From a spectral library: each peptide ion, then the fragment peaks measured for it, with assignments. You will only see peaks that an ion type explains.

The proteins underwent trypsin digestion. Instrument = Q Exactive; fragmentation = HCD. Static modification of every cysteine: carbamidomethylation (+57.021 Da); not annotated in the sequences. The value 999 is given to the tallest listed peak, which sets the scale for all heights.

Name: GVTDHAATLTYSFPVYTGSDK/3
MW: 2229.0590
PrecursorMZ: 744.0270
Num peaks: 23
120.0808 649 imm F
129.1021 159 a2
136.0755 556 imm Y
169.1330 186 internal PV-CO
197.1283 148 internal PV
215.1397 99 internal TL
406.1931 134 y4
433.7152 199 b9++
507.2415 233 y5
581.2654 118 b6
652.3019 150 b7
670.3035 368 y6
735.3385 92 b8-H2O
753.3503 132 b8
769.3693 133 y7
848.4199 145 b9-H2O
862.4048 133 b16++
866.4256 999 b9
949.4714 175 b10-H2O
967.4774 166 b10
1013.4873 105 y9
1100.5177 88 y10
1199.5712 116 b12-H2O
Assignment confidence: confident, 99%

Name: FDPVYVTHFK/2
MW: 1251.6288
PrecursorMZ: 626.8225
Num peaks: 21
110.0714 271 imm H
120.0808 581 imm F
129.1023 206 y1-H2O
130.0861 112 y1-NH3
136.0753 208 imm Y
147.1124 216 y1
169.1332 999 internal PV-CO
197.1283 516 internal PV
235.1066 254 a2
239.1131 90 internal TH
263.1023 135 b2
285.1331 94 internal HF
294.1796 105 y2
431.2390 215 y3
495.7736 235 y8++
501.2452 86 internal YVTH
532.2880 225 y4
631.3563 210 y5
794.4180 826 y6
893.4864 255 y7
990.5452 207 y8
Assignment confidence: confident, 99%

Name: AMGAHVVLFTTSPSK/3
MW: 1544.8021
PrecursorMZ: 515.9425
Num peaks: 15
110.0715 462 imm H
120.0808 999 imm F
129.1020 354 y1-H2O
130.0857 235 y1-NH3
147.1127 363 y1
175.0901 438 a2
266.1241 428 internal GAH
331.1973 732 y3
365.1909 228 internal GAHV
418.2287 301 y4
519.2766 267 y5
567.2679 261 b6
620.3216 385 y6
666.3347 311 b7
779.4272 217 b8
Assignment confidence: confident, 99%